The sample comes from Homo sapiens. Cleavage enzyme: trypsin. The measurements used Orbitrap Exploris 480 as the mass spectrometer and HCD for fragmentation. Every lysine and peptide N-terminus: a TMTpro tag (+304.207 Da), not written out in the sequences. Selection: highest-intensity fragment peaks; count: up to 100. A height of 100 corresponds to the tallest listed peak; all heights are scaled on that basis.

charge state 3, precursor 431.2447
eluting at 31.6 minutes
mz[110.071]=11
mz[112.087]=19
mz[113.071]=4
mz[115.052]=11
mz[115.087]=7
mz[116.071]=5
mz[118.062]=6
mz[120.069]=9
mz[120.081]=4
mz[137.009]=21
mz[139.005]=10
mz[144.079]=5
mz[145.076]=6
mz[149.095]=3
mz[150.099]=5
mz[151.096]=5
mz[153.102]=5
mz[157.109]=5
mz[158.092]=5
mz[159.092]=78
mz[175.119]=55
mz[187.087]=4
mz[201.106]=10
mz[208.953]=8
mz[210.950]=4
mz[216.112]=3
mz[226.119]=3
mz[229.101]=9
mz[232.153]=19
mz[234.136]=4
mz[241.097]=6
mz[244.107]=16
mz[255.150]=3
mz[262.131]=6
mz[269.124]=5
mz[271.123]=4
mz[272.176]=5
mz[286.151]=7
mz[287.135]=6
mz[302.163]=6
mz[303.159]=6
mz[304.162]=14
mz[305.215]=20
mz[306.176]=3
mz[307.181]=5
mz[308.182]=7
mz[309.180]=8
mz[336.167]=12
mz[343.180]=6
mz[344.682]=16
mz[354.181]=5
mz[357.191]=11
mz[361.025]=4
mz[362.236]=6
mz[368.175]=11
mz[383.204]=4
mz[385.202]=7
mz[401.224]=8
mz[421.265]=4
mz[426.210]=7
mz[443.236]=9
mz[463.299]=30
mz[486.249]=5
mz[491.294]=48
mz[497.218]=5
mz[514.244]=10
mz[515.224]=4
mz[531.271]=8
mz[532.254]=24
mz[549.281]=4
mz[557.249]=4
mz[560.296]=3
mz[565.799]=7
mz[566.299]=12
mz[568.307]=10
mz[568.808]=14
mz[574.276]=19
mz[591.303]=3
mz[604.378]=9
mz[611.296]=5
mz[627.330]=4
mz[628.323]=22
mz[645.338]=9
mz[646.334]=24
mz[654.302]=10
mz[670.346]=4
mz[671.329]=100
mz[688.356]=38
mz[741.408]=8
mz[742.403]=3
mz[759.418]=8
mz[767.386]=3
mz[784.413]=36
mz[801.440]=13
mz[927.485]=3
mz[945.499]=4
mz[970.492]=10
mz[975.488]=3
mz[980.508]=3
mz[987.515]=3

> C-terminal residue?
R (arginine).

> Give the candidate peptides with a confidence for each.
WLPMRER
Conf.: 0.98

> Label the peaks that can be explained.
* 671.329 = y5-NH3
* 159.092 = imm. W
* 175.119 = y1
* 491.294 = b1
* 688.356 = y5
* 784.413 = y6-NH3
* 463.299 = a1
* 305.215 = whole tag
* 574.276 = y4-NH3
* 112.087 = imm. R-NH3
* 344.682 = y5++
* 304.162 = y2
* 801.440 = y6
* 336.167 = y5-NH3++
* 201.106 = int. PM-CO
* 514.244 = int. PMRE
* 604.378 = b2
* 443.236 = y3-NH3
* 229.101 = int. PM
* 401.224 = y6++
* 286.151 = y2-H2O
* 385.202 = int. PMR
* 287.135 = y2-NH3
* 158.092 = y1-NH3
* 157.109 = y1-H2O
* 670.346 = y5-H2O
* 591.303 = y4